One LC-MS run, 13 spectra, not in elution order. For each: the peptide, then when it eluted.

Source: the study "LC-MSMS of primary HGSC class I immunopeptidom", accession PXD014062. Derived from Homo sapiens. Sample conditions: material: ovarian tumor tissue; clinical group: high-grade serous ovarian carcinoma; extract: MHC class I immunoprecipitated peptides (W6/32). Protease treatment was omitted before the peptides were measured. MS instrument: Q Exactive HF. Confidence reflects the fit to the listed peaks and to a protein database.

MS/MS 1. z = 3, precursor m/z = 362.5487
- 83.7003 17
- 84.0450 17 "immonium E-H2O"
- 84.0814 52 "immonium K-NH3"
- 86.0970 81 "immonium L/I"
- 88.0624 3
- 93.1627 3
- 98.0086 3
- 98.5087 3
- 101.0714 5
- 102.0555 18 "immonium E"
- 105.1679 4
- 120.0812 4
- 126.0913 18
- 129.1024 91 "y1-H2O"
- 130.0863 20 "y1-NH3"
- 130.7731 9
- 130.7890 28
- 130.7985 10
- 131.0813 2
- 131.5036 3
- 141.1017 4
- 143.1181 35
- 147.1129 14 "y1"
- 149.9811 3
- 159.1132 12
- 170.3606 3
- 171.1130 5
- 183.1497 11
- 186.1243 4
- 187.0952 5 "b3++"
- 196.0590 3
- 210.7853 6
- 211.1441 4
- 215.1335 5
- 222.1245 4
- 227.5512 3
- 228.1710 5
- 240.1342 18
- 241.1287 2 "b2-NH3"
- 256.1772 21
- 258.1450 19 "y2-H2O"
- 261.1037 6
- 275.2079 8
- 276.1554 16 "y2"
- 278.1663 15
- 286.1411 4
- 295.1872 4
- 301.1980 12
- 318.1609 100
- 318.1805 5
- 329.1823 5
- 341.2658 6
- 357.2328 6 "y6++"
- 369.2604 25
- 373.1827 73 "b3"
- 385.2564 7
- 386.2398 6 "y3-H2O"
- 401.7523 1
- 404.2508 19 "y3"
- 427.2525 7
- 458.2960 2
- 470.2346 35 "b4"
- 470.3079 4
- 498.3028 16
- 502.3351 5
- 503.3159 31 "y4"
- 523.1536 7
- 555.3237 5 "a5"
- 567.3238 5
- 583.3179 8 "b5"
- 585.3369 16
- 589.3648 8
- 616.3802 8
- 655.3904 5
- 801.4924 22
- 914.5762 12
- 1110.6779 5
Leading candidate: TRDPIVKEK (confidence 99%)
Looks chimeric with: RVLESVQKK (3+), giving b2 256.1772, y2 275.2079, b3 369.2604, b4 498.3028, y4 502.3351, b5 585.3369, y5 589.3648
Eluted at 15.1 min

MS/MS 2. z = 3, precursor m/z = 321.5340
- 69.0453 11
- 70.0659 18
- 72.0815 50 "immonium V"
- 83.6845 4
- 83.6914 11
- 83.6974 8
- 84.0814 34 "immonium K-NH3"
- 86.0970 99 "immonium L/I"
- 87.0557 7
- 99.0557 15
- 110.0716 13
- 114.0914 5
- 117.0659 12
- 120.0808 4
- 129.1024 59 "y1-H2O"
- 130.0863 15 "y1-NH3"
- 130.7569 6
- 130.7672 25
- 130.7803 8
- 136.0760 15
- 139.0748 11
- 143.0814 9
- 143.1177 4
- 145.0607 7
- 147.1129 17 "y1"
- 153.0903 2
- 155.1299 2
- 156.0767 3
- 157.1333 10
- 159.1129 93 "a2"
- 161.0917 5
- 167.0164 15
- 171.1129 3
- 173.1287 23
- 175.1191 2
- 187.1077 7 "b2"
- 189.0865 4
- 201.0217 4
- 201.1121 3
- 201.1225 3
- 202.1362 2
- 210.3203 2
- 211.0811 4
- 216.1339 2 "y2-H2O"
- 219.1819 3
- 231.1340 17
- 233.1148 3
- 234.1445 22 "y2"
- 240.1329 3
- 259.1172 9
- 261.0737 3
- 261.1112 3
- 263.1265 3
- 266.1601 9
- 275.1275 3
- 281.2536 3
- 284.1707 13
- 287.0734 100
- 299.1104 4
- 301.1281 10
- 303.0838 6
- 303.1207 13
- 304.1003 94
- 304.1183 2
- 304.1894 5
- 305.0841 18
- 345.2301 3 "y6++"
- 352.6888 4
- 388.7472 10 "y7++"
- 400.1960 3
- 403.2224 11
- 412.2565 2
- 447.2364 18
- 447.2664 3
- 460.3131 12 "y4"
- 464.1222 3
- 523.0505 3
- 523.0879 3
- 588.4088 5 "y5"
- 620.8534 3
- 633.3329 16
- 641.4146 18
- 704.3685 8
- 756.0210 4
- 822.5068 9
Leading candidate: SVSTKLISK (confidence 99%)
Eluted at 31.3 min

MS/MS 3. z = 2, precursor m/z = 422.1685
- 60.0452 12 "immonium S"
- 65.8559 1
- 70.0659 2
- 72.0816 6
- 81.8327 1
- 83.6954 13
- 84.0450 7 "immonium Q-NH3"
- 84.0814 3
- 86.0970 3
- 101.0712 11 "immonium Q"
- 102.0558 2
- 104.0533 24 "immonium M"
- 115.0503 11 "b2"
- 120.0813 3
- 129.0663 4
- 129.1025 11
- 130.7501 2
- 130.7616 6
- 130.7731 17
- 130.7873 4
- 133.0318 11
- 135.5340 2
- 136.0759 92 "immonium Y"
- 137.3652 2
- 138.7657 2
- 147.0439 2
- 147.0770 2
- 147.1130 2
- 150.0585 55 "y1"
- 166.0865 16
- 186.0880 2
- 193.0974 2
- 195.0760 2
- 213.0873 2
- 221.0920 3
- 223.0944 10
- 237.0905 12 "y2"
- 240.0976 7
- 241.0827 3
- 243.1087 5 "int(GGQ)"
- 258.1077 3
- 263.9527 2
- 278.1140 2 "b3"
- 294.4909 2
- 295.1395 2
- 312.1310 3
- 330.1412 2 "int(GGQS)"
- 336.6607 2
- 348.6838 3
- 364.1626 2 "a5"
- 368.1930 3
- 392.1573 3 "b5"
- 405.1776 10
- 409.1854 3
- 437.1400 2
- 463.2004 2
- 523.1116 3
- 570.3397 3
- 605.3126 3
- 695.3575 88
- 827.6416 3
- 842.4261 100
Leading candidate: GGYGGQSSM (confidence 95%)
Eluted at 25.4 min

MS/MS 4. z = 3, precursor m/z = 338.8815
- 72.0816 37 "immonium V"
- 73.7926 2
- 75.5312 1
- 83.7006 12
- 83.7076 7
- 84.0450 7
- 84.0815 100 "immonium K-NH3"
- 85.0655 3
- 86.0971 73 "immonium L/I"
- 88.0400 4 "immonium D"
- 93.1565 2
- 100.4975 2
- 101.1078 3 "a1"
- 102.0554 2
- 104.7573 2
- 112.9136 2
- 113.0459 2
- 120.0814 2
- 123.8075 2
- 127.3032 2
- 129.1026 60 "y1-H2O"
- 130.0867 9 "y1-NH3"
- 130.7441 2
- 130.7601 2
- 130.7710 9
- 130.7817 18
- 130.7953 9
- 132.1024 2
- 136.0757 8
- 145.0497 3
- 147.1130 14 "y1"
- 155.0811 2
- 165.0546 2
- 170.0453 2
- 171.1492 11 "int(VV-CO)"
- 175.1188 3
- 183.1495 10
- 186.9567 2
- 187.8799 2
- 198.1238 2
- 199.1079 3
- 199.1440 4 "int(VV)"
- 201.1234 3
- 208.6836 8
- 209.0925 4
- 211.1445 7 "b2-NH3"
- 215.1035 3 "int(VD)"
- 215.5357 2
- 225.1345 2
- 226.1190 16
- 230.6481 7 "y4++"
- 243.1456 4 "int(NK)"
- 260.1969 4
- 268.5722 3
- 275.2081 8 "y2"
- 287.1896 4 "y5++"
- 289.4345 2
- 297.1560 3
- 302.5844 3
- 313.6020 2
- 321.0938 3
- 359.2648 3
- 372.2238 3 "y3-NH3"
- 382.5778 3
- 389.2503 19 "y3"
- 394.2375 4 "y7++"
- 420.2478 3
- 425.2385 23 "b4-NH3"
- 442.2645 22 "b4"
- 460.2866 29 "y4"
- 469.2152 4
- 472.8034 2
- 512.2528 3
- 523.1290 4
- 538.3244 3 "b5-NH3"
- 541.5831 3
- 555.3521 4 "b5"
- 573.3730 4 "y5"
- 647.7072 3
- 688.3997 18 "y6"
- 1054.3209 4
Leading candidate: KVVDLANKK (confidence 99%)
Eluted at 17.4 min

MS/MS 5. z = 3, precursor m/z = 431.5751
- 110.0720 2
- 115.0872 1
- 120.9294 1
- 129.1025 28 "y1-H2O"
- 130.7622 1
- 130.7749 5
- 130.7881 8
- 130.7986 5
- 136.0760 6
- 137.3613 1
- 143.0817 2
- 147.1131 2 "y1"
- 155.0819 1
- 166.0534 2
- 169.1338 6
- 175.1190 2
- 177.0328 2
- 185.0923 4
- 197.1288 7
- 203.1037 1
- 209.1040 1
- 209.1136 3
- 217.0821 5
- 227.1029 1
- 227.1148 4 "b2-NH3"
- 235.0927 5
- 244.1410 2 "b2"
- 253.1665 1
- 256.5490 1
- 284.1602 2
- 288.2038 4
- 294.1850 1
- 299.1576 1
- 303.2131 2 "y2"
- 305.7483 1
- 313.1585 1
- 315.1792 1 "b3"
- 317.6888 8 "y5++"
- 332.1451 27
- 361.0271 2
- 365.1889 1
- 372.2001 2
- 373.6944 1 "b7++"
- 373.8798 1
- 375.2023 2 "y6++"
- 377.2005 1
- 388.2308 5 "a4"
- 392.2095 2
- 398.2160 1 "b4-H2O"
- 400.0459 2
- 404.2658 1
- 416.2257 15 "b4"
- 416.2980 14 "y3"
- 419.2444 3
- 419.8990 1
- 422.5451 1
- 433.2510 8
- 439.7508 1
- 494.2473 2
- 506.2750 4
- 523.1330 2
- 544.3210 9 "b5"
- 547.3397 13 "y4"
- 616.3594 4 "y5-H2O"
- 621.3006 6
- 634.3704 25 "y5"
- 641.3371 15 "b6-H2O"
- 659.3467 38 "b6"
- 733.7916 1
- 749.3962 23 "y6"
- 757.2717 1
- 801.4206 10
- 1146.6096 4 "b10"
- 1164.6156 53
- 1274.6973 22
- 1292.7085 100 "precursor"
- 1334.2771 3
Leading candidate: SRATKDSMIRK (confidence 99%)
Eluted at 11.9 min

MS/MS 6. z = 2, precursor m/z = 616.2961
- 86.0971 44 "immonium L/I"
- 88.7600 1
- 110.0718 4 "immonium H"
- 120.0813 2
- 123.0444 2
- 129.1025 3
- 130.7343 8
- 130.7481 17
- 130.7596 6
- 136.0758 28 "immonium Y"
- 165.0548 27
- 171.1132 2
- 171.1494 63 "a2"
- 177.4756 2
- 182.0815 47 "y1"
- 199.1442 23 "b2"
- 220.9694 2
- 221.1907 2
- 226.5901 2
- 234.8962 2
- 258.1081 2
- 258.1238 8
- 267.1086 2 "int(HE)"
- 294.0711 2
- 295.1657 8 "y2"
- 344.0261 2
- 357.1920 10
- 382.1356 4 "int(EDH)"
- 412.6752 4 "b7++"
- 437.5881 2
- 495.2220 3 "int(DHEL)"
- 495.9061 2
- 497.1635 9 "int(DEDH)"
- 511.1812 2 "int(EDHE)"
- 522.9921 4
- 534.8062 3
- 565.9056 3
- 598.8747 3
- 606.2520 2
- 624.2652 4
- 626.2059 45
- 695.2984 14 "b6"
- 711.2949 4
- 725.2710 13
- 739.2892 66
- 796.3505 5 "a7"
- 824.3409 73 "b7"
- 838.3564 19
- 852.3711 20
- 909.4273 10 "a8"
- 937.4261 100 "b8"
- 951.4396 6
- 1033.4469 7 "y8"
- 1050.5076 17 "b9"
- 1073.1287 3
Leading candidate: VVDEDHELIY (confidence 99%)
Eluted at 61.3 min

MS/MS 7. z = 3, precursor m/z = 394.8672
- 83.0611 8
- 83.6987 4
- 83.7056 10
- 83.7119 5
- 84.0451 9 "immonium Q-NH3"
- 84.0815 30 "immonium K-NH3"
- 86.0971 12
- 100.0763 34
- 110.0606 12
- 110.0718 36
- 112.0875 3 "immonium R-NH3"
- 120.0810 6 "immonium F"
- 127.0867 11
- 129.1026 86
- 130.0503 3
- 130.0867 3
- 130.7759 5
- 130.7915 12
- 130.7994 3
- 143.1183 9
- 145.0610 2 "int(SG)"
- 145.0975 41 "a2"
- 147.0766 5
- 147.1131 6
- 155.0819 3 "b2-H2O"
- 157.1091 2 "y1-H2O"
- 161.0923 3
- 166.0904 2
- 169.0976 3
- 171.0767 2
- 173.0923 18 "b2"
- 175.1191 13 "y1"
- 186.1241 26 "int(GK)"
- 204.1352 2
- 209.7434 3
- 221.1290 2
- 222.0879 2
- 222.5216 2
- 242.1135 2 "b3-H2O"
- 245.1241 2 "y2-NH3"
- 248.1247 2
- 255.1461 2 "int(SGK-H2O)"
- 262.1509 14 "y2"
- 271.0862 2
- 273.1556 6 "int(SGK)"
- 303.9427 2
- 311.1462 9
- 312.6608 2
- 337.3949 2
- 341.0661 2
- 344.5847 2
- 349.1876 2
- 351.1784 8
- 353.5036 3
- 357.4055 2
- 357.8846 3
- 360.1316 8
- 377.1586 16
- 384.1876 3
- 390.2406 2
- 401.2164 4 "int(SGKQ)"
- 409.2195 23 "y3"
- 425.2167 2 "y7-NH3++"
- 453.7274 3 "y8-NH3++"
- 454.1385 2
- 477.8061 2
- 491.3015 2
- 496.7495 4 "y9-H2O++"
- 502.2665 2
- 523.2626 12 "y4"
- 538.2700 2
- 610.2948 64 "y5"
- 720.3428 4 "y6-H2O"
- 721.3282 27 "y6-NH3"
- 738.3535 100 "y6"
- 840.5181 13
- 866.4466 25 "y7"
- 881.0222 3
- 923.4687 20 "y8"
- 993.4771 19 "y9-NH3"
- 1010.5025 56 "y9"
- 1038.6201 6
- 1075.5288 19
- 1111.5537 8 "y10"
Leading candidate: ATSGKQSNFSR (confidence 99%)
Eluted at 12.8 min

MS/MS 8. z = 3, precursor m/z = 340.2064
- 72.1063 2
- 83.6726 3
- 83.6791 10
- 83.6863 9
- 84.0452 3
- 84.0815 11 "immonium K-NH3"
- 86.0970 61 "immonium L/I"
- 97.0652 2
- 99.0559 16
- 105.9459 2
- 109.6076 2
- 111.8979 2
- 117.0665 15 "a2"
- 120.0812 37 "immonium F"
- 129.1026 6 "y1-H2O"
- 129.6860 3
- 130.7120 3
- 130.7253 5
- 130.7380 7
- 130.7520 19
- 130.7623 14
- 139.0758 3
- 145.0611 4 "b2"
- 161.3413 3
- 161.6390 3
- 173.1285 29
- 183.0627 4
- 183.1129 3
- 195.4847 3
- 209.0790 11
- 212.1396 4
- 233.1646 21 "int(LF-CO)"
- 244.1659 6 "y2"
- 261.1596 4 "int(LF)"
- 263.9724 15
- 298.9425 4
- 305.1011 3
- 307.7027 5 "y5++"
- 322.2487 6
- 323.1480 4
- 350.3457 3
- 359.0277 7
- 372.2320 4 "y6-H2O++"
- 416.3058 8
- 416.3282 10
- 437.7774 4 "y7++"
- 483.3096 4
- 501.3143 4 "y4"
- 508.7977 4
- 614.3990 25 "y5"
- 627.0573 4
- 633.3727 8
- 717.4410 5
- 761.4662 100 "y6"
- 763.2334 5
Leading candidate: GSLFLRTPK (confidence 99%)
Eluted at 54.0 min

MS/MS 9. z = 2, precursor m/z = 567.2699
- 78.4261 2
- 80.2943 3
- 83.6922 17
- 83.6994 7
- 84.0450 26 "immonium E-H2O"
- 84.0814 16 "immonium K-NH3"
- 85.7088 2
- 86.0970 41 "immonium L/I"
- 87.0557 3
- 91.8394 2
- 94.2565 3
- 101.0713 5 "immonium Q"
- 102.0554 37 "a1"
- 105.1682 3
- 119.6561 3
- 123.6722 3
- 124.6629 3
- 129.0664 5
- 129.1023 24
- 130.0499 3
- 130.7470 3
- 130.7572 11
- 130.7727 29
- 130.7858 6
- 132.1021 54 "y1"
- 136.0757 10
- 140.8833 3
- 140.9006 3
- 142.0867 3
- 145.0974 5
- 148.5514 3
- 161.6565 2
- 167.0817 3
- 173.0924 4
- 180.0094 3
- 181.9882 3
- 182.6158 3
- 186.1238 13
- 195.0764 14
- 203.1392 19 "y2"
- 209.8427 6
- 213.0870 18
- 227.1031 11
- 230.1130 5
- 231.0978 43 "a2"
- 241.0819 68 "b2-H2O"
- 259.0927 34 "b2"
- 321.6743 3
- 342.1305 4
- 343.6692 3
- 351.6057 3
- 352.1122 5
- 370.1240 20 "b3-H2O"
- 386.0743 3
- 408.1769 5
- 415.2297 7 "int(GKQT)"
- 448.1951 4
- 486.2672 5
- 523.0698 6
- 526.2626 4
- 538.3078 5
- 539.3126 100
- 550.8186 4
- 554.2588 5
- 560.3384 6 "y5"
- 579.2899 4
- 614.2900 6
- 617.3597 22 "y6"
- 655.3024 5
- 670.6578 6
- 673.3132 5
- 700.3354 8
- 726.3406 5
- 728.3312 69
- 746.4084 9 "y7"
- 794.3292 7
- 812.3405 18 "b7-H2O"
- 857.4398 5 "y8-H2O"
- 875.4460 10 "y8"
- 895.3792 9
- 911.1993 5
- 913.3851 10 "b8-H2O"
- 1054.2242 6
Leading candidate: EEEEGKQTAL (confidence 99%)
Eluted at 24.8 min

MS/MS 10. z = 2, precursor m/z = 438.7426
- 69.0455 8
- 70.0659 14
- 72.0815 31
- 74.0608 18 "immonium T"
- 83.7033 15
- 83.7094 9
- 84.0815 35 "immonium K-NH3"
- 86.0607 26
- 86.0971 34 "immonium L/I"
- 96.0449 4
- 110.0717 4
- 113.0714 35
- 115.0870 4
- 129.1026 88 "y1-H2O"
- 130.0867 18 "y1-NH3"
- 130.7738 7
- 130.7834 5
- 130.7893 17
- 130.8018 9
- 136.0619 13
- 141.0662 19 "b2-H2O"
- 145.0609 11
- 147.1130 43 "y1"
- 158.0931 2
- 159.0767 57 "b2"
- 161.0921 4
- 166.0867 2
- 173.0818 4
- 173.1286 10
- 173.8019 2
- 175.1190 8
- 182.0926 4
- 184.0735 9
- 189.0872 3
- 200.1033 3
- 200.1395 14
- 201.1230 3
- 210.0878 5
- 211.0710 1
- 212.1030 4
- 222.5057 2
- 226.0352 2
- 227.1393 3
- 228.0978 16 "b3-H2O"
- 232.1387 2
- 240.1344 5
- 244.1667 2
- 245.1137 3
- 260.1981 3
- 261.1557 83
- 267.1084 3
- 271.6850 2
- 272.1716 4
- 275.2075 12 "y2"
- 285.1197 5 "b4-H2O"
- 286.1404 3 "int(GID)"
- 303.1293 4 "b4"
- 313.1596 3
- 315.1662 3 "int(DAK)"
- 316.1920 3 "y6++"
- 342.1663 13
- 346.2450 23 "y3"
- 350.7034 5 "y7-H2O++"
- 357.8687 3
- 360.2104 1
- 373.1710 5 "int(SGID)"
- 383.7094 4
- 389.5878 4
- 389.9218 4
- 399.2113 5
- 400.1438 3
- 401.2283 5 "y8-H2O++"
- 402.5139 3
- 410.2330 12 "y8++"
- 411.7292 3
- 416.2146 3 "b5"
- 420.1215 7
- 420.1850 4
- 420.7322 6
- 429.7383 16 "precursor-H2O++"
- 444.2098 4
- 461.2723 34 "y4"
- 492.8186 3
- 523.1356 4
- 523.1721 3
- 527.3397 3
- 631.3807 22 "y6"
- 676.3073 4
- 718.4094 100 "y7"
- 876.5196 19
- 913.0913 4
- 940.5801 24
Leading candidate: GTSGIDAKK (confidence 99%)
Eluted at 10.7 min

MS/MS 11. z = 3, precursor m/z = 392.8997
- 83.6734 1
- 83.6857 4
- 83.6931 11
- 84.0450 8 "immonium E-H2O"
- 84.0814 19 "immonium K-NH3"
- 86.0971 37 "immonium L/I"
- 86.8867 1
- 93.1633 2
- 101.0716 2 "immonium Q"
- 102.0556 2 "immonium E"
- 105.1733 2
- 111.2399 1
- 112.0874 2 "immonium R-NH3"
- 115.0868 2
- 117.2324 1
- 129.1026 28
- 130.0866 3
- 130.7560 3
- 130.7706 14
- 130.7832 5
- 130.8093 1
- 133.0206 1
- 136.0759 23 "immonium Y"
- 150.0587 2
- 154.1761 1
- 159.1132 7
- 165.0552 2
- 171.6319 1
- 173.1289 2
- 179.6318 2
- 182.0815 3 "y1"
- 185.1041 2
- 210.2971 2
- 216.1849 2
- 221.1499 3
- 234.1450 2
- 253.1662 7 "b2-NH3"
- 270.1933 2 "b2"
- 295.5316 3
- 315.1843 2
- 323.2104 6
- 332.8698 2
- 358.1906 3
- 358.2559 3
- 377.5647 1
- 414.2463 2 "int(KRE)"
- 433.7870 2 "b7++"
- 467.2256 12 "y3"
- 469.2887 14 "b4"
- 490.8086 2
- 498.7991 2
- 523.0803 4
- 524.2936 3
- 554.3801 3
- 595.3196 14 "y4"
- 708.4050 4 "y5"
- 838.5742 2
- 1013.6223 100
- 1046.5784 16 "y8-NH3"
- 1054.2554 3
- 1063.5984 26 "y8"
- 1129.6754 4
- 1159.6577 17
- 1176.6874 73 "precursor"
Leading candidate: IRAQLKREY (confidence 99%)
Eluted at 27.7 min

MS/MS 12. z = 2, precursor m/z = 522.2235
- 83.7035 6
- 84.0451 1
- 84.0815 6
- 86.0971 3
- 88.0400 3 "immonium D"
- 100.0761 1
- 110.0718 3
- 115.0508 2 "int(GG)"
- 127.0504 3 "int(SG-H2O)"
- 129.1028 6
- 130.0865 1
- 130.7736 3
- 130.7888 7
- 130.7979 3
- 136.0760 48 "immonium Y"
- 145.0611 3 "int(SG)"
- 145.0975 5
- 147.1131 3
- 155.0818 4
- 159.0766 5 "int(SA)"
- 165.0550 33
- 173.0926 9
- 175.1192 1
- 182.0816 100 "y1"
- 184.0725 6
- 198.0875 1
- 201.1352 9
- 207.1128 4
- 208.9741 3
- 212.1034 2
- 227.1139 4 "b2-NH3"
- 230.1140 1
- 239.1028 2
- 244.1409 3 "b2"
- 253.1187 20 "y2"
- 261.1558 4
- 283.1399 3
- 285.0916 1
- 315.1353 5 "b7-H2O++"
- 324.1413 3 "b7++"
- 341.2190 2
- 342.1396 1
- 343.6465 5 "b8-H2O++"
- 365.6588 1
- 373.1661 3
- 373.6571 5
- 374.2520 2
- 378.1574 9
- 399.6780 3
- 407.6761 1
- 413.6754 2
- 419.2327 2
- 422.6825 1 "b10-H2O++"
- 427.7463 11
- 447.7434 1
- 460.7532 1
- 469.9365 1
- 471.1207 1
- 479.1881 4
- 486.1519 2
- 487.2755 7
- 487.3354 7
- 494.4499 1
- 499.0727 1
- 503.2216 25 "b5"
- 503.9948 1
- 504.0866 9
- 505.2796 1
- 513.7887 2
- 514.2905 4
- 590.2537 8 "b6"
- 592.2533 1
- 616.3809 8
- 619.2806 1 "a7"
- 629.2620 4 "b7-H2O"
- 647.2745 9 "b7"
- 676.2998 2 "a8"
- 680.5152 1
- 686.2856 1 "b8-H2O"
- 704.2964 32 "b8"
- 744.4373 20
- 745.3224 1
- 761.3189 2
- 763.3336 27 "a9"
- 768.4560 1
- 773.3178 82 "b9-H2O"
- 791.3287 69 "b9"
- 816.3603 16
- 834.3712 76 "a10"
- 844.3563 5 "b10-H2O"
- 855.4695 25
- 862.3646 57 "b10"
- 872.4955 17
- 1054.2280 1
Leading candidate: SRSGDSGGSAY (confidence 99%)
Eluted at 13.4 min

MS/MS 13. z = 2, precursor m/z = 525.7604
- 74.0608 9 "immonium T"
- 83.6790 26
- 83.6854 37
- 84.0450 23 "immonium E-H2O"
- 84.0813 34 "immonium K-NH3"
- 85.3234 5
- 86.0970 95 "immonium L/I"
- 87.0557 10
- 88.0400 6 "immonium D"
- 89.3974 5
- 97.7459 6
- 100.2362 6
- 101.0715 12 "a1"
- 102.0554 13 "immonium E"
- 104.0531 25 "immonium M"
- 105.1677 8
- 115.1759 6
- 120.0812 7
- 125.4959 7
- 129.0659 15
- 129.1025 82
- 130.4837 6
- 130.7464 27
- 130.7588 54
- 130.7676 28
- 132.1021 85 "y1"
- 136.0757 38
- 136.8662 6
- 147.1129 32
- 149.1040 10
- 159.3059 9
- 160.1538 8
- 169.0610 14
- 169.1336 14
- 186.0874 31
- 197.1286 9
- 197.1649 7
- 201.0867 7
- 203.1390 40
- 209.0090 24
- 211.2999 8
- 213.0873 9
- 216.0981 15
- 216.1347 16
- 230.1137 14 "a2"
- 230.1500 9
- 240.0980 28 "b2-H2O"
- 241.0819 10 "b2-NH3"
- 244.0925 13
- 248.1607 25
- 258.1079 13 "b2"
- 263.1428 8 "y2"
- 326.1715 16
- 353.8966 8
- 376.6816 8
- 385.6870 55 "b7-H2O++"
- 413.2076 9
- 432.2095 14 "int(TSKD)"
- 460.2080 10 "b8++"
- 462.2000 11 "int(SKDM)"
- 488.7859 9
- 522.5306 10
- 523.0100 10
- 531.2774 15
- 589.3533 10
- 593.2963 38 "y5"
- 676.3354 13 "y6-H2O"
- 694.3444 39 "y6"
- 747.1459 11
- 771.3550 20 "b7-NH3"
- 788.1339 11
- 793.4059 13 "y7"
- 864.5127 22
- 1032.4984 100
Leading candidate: QEVTSKDML (confidence 99%)
Eluted at 46.4 min